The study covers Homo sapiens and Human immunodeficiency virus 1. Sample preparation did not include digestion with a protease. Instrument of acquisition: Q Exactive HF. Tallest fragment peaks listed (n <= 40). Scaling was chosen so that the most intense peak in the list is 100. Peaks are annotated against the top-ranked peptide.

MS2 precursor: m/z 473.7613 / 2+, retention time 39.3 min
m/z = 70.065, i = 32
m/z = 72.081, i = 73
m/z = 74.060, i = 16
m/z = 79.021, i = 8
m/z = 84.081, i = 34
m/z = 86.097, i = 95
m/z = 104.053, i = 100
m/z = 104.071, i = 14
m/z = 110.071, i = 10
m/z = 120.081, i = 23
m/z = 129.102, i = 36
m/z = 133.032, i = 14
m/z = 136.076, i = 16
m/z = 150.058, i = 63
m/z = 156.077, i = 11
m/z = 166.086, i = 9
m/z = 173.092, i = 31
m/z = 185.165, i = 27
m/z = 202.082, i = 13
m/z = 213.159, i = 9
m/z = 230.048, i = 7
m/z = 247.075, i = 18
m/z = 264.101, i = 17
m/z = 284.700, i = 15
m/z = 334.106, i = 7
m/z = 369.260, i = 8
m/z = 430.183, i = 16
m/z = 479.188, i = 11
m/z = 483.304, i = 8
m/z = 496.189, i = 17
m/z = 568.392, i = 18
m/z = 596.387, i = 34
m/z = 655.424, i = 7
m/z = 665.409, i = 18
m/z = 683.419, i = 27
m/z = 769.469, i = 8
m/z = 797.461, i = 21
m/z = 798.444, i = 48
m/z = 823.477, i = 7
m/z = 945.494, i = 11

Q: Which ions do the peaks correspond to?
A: 150.058 y1; 264.101 y2; 213.159 b2; 369.260 b3; 483.304 b5; 596.387 b6; 683.419 b7; 797.461 b8; 247.075 y2-NH3; 334.106 y3-NH3; 665.409 b7-H2O; 185.165 a2; 568.392 a6; 655.424 a7; 769.469 a8; 202.082 int(SN); 72.081 imm. V; 86.097 imm. L/I; 104.053 imm. M

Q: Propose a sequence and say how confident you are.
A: {"VIRGGLSNM": "high, 95%"}

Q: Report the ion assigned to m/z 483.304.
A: The annotation at m/z 483.304 is b5, which stands for the first 5 residues (VIRGG), charge 1+.

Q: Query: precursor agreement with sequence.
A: m/z calculated: 473.7606. Resulting error: +1.5 ppm.

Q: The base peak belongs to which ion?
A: The ion imm. M gives the peak at m/z 104.053; it corresponds to the immonium ion of methionine.

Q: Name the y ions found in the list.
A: y1 and y2.